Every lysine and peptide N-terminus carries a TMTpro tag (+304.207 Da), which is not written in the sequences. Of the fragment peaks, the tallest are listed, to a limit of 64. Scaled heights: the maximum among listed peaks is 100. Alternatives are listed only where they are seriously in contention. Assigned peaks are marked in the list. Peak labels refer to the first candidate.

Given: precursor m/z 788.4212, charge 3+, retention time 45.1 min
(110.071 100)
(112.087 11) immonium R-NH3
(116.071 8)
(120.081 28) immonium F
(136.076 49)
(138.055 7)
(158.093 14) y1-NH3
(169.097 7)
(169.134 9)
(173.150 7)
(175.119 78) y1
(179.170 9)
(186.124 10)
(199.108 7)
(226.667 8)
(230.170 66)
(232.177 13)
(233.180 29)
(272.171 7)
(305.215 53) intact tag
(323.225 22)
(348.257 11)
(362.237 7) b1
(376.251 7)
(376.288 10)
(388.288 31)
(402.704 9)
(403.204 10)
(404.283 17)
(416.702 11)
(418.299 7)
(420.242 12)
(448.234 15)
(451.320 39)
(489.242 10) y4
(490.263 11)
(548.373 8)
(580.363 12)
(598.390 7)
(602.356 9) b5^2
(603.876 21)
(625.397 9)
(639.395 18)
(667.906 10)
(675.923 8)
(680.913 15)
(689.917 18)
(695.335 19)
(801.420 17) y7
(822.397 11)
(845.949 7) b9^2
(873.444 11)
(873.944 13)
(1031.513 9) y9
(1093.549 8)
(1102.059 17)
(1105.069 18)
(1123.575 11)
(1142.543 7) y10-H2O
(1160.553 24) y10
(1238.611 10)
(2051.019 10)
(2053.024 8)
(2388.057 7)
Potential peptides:
#1 GFKFDETEQALANER	0.99
Modified residues: only the fixed ones; Molecular formula: C92[13C]14H165N23[15N]4O33; Calculated mass: 2362.2414 Da; Error: +0.1 ppm; Share of listed intensity explained: 25%; Backbone bonds with an ion: 7 of 14; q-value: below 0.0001; Taxon: Homo sapiens; Stretches of unproven order: F2-D5, T7-E8, A10-L11, A12-E14

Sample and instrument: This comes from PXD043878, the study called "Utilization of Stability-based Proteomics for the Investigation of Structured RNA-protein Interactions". Species of origin: Homo sapiens. Sample details: strain: LNCaP; material: nuclear lysate. Proteins were cut into peptides with trypsin. Mass spectrometer: Orbitrap Exploris 480. Fragmentation method: HCD.